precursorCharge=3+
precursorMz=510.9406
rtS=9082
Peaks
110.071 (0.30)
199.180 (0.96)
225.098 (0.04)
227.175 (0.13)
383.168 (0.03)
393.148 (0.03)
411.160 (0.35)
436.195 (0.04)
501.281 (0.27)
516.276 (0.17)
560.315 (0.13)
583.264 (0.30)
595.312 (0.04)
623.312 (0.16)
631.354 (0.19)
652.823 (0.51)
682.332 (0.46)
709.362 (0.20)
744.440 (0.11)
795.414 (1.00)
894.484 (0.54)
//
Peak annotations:
mz,ion
436.20,y3 +C(+57.02)TR
583.26,y4 +F
682.33,y5 +V
795.41,y6 +I
894.48,y7 +V
516.28,y8^2 +H
595.31,y10^2 +AS
652.82,y11^2 +D
709.36,y12^2 +L
227.18,b2 +LL
199.18,a2
225.10,internal SH
411.16,internal DASH
110.07,Imm-H
Putative IDs:
* LLDASHVIVFC(+57.02)TR, probability 70%
* ILDASHVIVFC(+57.02)TR, probability 30%
Mass alone cannot separate the I and L versions.
Observed mass: 1529.800 Da

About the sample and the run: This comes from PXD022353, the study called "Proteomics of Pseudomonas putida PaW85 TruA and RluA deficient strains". Organism(s): Pseudomonas putida KT2440. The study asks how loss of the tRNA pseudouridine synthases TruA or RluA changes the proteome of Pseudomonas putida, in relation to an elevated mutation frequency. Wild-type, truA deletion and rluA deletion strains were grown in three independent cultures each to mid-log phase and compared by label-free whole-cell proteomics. Conditions of this sample: strain: PaW85 (KT2440 isogenic); material: whole cells; genotype: rluA deletion; medium: M9 glucose + casamino acids; time: mid-log phase. The proteins were cleaved with trypsin. Tandem mass spectra were obtained on LTQ Orbitrap XL.